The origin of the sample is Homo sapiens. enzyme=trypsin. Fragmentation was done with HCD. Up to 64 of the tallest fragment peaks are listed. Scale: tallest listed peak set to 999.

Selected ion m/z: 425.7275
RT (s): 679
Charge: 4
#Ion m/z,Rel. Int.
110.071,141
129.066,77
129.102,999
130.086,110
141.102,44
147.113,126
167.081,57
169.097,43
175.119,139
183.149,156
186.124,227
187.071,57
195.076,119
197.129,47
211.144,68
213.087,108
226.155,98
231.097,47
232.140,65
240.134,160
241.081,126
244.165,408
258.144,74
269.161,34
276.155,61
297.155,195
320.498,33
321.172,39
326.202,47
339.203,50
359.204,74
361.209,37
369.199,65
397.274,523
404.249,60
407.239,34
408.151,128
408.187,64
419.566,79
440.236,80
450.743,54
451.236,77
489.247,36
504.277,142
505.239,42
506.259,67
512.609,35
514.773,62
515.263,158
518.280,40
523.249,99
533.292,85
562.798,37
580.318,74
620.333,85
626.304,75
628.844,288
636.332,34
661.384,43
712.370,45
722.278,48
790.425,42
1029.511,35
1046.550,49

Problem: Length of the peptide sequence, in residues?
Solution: A total of 14 residues.

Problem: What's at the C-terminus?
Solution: Lysine (K).

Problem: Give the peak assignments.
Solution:
ion	m/z
y1-H2O	129.10
y1-NH3	130.09
y1	147.11
a2	231.10
b2-H2O	241.08
y2-H2O	258.14
y2	276.16
PLQ internal	339.20
y3	404.25
y10+++	419.57
y7-H2O++	450.74
y7-NH3++	451.24
y8-H2O++	514.77
y8-NH3++	515.26
b5-H2O	523.25
y4	533.29
y9++	580.32
y10-NH3++	620.33
y10++	628.84
b6-H2O	636.33
y5	661.38
y6	790.43
y8-NH3	1029.51
y8	1046.55

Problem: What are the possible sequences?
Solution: EEGKPLQQEKEKEK [99%]

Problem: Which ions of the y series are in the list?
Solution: y1, y2, y3, y4, y5, y6, y8, y9 and y10.

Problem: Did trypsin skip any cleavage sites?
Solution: Cleavage did not occur after K10 and K12; the total is 2.